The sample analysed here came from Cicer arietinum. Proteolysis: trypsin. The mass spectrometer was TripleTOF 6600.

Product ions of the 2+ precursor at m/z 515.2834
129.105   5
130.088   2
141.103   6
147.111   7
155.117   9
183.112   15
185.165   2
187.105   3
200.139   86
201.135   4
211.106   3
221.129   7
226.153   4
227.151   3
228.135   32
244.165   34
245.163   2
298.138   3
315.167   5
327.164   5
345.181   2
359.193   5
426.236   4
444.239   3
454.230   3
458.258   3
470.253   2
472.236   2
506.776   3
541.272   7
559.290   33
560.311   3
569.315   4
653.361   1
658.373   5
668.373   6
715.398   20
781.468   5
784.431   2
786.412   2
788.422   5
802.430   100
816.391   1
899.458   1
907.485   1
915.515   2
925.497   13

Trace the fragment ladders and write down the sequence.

The precursor is at m/z 515.2834, its charge is 2+, and its neutral mass is 1028.552 Da.

y ladder, starting at 19.018 for water plus a proton, read from the C-terminus:
y1 147.111: +128.093 = K
y2 244.165: +97.054 = P
y3 359.193: +115.028 = D
y4 458.258: +99.065 = V
y6 658.373: +200.115 = possibly L/I + S, or T + V (order not shown)
y7 715.398: +57.025 = G
y8 802.430: +87.032 = S
y9 915.515: +113.085 = L/I
What remains between the final y ion and the whole peptide (MH+)? 114.04 = N

For the b series, read from the N-terminus and start from a proton (1.007):
b2 228.135: +227.128 = possibly A + R, or L/I + N, or Q + V (order not shown)
b3 315.167: +87.032 = S
b? 786.412: +471.245 = an open gap
The whole peptide (MH+ - H2O) lies 225.14 above the last b ion, matching possibly K + P (order not shown)

What the steps support is NLSG[gap 200.115]VDPK; they leave the rest open. Any L could be I.

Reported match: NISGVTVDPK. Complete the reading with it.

200.115 = VT (calculated 200.116)
Whole peptide: calculated 1028.550 Da, measured 1028.552.

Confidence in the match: very high
Labelled peaks: 147.111 (y1); 244.165 (y2); 359.193 (y3); 458.258 (y4); 658.373 (y6); 715.398 (y7); 802.430 (y8); 915.515 (y9); 228.135 (b2); 315.167 (b3); 786.412 (b8); 130.088 (y1-NH3); 226.153 (y2-H2O); 784.431 (y8-H2O); 211.106 (b2-NH3); 298.138 (b3-NH3); 454.230 (b5-NH3); 653.361 (b7-H2O); 200.139 (a2); 506.776 (parent-NH3^2)